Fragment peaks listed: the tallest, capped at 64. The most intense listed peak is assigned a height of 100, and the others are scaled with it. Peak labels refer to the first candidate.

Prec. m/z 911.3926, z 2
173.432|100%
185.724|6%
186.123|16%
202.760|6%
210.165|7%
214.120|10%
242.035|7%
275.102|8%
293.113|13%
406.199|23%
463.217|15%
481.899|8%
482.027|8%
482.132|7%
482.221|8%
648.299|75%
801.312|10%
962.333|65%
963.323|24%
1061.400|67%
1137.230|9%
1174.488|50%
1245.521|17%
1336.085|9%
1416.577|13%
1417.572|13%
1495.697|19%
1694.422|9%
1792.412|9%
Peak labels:
  275.102 b2-H2O
  293.113 b2
  406.199 b3
  463.217 b4
  648.299 b6
  801.312 y7
  962.333 y8
  1061.400 y9
  1174.488 y10
  1245.521 y11
  1416.577 y13
  1417.572 y13 13C
Peptide: [+27.9949]-TYLGNALVC[+58.0055]TC[+58.0055]YGGSR
ID confidence: 85%
Also possible: something else, 15%
Chemical formula: C76H116N20O28S2; Intensity explained: 58%; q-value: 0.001; Protein match: Fibronectin (Fn1, P11276); Protein's organism: Mus musculus; Neutral mass: 1820.771 Da; Order not fixed by the main ion series: T1-Y2, T10-R16

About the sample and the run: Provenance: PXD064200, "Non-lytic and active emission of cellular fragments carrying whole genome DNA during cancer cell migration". Sample from Mus musculus. Digestion was done with trypsin. The instrument used was Orbitrap Fusion.